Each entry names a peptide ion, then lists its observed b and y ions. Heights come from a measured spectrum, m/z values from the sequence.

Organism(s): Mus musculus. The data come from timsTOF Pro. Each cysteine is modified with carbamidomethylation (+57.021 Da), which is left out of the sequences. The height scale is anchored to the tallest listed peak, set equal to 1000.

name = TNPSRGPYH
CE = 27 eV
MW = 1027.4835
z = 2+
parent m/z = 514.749
Masse 313.15 Int. 193 b3
Masse 319.14 Int. 261 y2
Masse 416.19 Int. 381 y3
Masse 473.21 Int. 403 y4
Masse 556.28 Int. 205 b5
Masse 613.31 Int. 449 b6
Masse 629.32 Int. 290 y5
Masse 710.36 Int. 420 b7
Masse 716.35 Int. 267 y6
Masse 813.40 Int. 1000 y7
Masse 873.42 Int. 358 b8
Masse 927.44 Int. 250 y8

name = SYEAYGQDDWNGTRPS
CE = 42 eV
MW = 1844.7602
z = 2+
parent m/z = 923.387
Masse 380.15 Int. 1000 b3
Masse 517.27 Int. 745 y5
Masse 614.25 Int. 400 b5
Masse 631.32 Int. 633 y6
Masse 817.40 Int. 722 y7
Masse 914.35 Int. 278 b8
Masse 932.42 Int. 600 y8
Masse 1047.45 Int. 444 y9

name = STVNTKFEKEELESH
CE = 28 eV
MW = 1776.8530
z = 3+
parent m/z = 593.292
Masse 372.15 Int. 197 y3
Masse 436.21 Int. 1000 y7++
Masse 485.24 Int. 426 y4
Masse 500.73 Int. 517 y8++
Masse 518.28 Int. 672 b9++
Masse 582.80 Int. 820 b10++
Masse 614.28 Int. 615 y5
Masse 638.31 Int. 500 y10++
Masse 688.84 Int. 508 y11++
Masse 743.32 Int. 303 y6
Masse 745.86 Int. 443 y12++
Masse 768.38 Int. 590 b13++
Masse 778.41 Int. 74 b7
Masse 795.39 Int. 500 y13++
Masse 845.92 Int. 582 y14++
Masse 871.42 Int. 418 y7
Masse 907.45 Int. 188 b8
Masse 1035.55 Int. 647 b9

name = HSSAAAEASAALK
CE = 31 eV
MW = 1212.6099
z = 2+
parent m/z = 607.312
Masse 312.13 Int. 253 b3
Masse 331.23 Int. 118 y3
Masse 383.17 Int. 271 b4
Masse 402.27 Int. 335 y4
Masse 454.20 Int. 265 b5
Masse 489.30 Int. 341 y5
Masse 525.24 Int. 341 b6
Masse 560.34 Int. 477 y6
Masse 654.28 Int. 494 b7
Masse 689.38 Int. 235 y7
Masse 725.32 Int. 335 b8
Masse 760.42 Int. 412 y8
Masse 812.35 Int. 747 b9
Masse 831.46 Int. 341 y9
Masse 883.39 Int. 306 b10
Masse 902.49 Int. 359 y10
Masse 954.43 Int. 577 b11
Masse 989.53 Int. 1000 y11
Masse 1067.51 Int. 382 b12
Masse 1076.56 Int. 429 y12

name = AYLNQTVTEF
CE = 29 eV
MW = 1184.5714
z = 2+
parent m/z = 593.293
Masse 295.13 Int. 525 y2
Masse 348.19 Int. 938 b3
Masse 396.18 Int. 488 y3
Masse 462.23 Int. 625 b4
Masse 590.29 Int. 775 b5
Masse 596.29 Int. 725 y5
Masse 691.34 Int. 288 b6
Masse 724.35 Int. 1000 y6
Masse 790.41 Int. 888 b7
Masse 838.39 Int. 125 y7
Masse 891.46 Int. 488 b8

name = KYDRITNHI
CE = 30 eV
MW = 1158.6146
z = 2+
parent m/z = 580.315
Masse 383.20 Int. 112 y3
Masse 407.19 Int. 1000 b3
Masse 563.29 Int. 675 b4
Masse 597.34 Int. 250 y5
Masse 676.38 Int. 638 b5
Masse 753.44 Int. 663 y6
Masse 777.43 Int. 513 b6
Masse 868.46 Int. 413 y7
Masse 891.47 Int. 900 b7
Masse 1028.53 Int. 325 b8
Masse 1031.53 Int. 575 y8

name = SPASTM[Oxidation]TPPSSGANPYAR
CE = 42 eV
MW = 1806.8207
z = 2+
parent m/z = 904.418
Masse 444.21 Int. 607 b5
Masse 506.27 Int. 975 y4
Masse 591.24 Int. 595 b6
Masse 620.32 Int. 684 y5
Masse 692.29 Int. 1000 b7
Masse 748.37 Int. 468 y7
Masse 789.34 Int. 595 b8
Masse 835.41 Int. 583 y8
Masse 886.40 Int. 114 b9
Masse 922.44 Int. 240 y9
Masse 973.43 Int. 380 b10
Masse 1019.49 Int. 646 y10

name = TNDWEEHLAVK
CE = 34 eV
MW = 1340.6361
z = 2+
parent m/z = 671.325
Masse 317.22 Int. 346 y3
Masse 331.12 Int. 786 b3
Masse 430.30 Int. 220 y4
Masse 517.20 Int. 308 b4
Masse 567.36 Int. 629 y5
Masse 646.25 Int. 403 b5
Masse 696.40 Int. 1000 y6
Masse 775.29 Int. 403 b6
Masse 825.45 Int. 289 y7
Masse 912.35 Int. 214 b7
Masse 1011.53 Int. 648 y8
Masse 1025.43 Int. 490 b8
Masse 1096.47 Int. 377 b9

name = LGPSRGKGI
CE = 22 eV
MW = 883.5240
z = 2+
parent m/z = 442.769
Masse 374.24 Int. 703 y4
Masse 568.32 Int. 328 b6
Masse 617.37 Int. 906 y6
Masse 696.42 Int. 1000 b7
Masse 714.43 Int. 484 y7
Masse 753.44 Int. 828 b8
Masse 771.45 Int. 828 y8

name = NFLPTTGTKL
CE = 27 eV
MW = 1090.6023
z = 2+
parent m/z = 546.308
Masse 375.20 Int. 583 b3
Masse 418.27 Int. 184 y4
Masse 519.31 Int. 184 y5
Masse 620.36 Int. 167 y6
Masse 717.41 Int. 1000 y7
Masse 830.50 Int. 315 y8
Masse 832.42 Int. 66 b8
Masse 977.57 Int. 75 y9

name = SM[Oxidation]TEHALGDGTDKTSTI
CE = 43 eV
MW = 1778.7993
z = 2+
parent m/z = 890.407
Masse 549.32 Int. 279 y5
Masse 602.22 Int. 868 b5
Masse 664.35 Int. 897 y6
Masse 673.26 Int. 1000 b6
Masse 822.42 Int. 456 y8

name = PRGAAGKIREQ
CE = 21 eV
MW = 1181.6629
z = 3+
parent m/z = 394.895
Masse 311.18 Int. 336 b3
Masse 319.69 Int. 461 b7++
Masse 337.20 Int. 261 y5++
Masse 365.71 Int. 232 y6++
Masse 376.23 Int. 199 b8++
Masse 382.22 Int. 249 b4
Masse 401.23 Int. 311 y7++
Masse 432.22 Int. 357 y3
Masse 453.26 Int. 469 b5
Masse 454.28 Int. 125 b9++
Masse 465.26 Int. 187 y9++
Masse 510.28 Int. 523 b6
Masse 518.80 Int. 274 b10++
Masse 545.30 Int. 1000 y4
Masse 638.37 Int. 187 b7
Masse 673.40 Int. 340 y5
Masse 730.42 Int. 303 y6